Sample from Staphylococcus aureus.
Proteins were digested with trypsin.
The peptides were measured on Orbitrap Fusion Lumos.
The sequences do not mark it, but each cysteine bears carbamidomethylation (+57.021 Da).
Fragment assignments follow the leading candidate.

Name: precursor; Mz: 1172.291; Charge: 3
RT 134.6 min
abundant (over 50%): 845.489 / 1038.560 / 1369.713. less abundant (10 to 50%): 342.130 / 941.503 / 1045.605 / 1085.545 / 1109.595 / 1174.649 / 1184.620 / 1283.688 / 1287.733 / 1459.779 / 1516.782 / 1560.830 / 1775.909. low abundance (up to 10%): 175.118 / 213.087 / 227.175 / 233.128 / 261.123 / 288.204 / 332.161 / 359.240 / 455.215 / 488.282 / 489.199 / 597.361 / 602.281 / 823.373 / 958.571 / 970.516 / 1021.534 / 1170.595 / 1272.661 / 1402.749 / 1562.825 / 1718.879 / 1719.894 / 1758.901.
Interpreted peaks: y1 +R = 175.118, y2 +I = 288.204, y3 +A = 359.240, y4 +E = 488.282, y7 +PFI = 845.489, y8 +L = 958.571, y9 +S = 1045.605, y10 +E = 1174.649, y11 +I = 1287.733, y12 +D = 1402.749, y13 +G = 1459.779, y14 +T = 1560.830, y16 +GT = 1718.879, y17 +G = 1775.909, b2 +LL = 227.175, b6 = 597.361, b10 = 970.516, b11 +D = 1085.545, b12 +V = 1184.620, b13 +V = 1283.688, y17-NH3 = 1758.901, y16 13C = 1719.894
Call: LLLAGESTNADVVITEIGGTTGDIESLPFIEAIR, probability 0.99
Modifications: none; Molecular formula: C155H256N38O54; Cleavages seen: 20 of 33; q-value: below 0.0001